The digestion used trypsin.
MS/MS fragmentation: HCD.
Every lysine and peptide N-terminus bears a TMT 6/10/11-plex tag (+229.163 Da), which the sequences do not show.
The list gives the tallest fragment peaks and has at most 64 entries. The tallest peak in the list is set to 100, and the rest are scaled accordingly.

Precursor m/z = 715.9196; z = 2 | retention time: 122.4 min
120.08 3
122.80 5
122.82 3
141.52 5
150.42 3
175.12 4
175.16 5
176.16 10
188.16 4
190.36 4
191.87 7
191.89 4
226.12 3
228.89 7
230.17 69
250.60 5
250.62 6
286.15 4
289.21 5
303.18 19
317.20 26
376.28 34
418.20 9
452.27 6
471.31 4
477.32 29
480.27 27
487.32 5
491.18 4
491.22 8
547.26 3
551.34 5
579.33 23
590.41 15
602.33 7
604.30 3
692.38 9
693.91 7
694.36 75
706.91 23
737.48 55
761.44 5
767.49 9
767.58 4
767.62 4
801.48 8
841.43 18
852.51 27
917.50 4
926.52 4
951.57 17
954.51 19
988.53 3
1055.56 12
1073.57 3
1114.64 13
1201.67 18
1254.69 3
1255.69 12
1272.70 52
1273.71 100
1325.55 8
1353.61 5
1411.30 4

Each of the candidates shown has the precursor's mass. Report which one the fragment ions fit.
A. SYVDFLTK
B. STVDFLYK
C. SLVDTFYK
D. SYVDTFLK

A, SYVDFLTK. Matching b and y ions: 14 for A, 4 for B, 4 for C and 10 for D.

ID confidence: near certain, 99%
Marked peaks: 120.08 -> Imm-F, 230.17 -> cleaved tag, 289.21 -> a(1), 317.20 -> b(1), 376.28 -> y(1), 452.27 -> a(2), 477.32 -> y(2), 480.27 -> b(2), 551.34 -> a(3), 579.33 -> b(3), 590.41 -> y(3), 694.36 -> b(4), 706.91 -> prec-18^2+, 737.48 -> y(4), 841.43 -> b(5), 852.51 -> y(5), 926.52 -> a(6), 951.57 -> y(6), 954.51 -> b(6), 1055.56 -> b(7), 1114.64 -> y(7)